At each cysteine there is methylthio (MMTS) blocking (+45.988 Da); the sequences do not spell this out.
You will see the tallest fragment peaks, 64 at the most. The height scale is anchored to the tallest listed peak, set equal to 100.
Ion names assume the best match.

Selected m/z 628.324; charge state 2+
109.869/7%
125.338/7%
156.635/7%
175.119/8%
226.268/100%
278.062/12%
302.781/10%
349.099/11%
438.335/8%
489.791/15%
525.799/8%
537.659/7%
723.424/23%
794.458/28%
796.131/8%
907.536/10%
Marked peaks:
| m/z | ion |
|---|---|
| 175.119 | y1+ +R |
| 723.424 | y6+ |
| 794.458 | y7+ +A |
| 907.536 | y8+ +L |
| 489.791 | y9++ +A |
| 278.062 | b3+ +CGA |
| 349.099 | b4+ +A |
Best match: CGAALAGHQLIR, probability 90%
PTMs: only the fixed ones | Formula: C52H90N18O14S2 | Calculated monoisotopic mass: 1254.6325 Da | Intensity explained: 40% | Bond coverage: 5 of 11 | Protein: DNA-dependent protein kinase catalytic subunit (PRKDC, P78527) | Protein positions: 25-36 | Organism: Homo sapiens | Observed mass: 1254.633 Da | Order not fixed by the main ion series: C1-A3, G7-I11

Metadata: The sample was sourced from Homo sapiens. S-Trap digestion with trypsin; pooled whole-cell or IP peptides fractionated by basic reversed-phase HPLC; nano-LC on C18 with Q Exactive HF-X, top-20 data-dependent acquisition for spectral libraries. Conditions of this sample: strain: HEK293T; material: whole-cell lysate; extract: none (whole-cell digest); pool: Control-PEROXO and HA-PEROXO cells combined, high pH fractionated. The sample was digested using trypsin. The peptides were measured on Q Exactive HF-X.